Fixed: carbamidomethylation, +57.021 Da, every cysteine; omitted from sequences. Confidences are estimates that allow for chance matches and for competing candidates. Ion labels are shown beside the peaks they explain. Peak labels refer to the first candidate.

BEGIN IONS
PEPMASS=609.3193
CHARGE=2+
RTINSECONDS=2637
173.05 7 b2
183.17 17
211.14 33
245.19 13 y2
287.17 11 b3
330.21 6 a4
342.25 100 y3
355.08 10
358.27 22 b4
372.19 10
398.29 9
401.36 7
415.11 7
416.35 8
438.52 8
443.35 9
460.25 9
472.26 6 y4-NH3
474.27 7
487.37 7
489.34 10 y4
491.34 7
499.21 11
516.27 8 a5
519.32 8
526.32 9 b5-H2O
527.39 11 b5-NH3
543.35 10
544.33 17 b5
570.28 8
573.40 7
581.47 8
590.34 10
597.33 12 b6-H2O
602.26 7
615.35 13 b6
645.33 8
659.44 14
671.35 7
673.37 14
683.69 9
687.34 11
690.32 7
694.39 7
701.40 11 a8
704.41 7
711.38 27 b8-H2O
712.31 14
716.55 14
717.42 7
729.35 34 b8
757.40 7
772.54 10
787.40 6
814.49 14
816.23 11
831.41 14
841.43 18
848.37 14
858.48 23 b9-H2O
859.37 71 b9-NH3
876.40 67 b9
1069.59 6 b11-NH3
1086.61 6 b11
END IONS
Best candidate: TANAWAGGFPLL
Conf.: very high, 99%
Also possible: n/a
Mods: none | Elemental formula: C58H84N14O15 | Calculated monoisotopic mass: 1216.6241 Da | Precursor error: -0.0 ppm | Intensity explained: 53% | Backbone bonds with an ion: 9 of 11 | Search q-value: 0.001 | Observed mass: 1216.624 Da | Order taken from the database: T1-A2

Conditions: Conditions of this sample: run type: fraction series; organism: Candidatus Nanohaloarchaeum antarcticus with Halorubrum lacusprofundi (enrichment co-culture); material: cells (whole cell protein extract); extract: SDS-PAGE gel slice, in-gel trypsin digest; fraction: gel slice below 52 kDa. Enzyme: trypsin. Instrument for these spectra: Orbitrap Fusion Lumos. Fragment m/z values are accurate only to about 0.5.